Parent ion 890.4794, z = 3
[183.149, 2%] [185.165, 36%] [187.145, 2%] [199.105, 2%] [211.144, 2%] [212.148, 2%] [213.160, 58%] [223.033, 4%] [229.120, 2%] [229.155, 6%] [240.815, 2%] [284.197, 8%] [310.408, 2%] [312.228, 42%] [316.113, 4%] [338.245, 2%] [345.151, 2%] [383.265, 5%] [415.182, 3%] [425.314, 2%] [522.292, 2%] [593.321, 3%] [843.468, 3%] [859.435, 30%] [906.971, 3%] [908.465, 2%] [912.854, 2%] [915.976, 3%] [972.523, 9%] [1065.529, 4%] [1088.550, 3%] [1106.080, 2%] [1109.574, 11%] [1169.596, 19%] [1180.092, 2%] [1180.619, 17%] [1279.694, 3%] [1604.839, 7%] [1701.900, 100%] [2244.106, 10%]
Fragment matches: 183.149: int. LP-CO; 185.165: a2; 211.144: int. LP; 213.160: b2; 229.120: int. VE; 284.197: int. VIA; 312.228: b3; 316.113: int. AED; 383.265: int. VVIA; 415.182: int. AEDV; 425.314: b4; 522.292: int. PPEVV; 859.435: y7; 906.971: y16-H2O++; 915.976: y16++; 972.523: y8; 1109.574: y9; 1180.619: y10; 1279.694: y11; 1604.839: y14; 1701.900: y15
What it could be:
1. LVVIAEDVEPPEVVAHLPILCEER | very likely, 90%
Molecular formula: C120H197N29O37S
Calculated mass: 2668.4146 Da
Bond coverage: 11 of 23
Organism: Nitrososphaera viennensis
Order taken from the database: L1-V2, A5-V8, P11-V13, P18-R24

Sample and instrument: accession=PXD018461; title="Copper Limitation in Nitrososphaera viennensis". The sample was obtained from Nitrososphaera viennensis EN76. Recorded for this sample: strain: EN76; material: cells; treatment: copper limitation (TETA chelator); time: 13 days; extract: TRIzol protein extract. Cleaved with trypsin. The instrument in this experiment was Q Exactive Plus. Note that fragments of known charge are reported as if singly charged.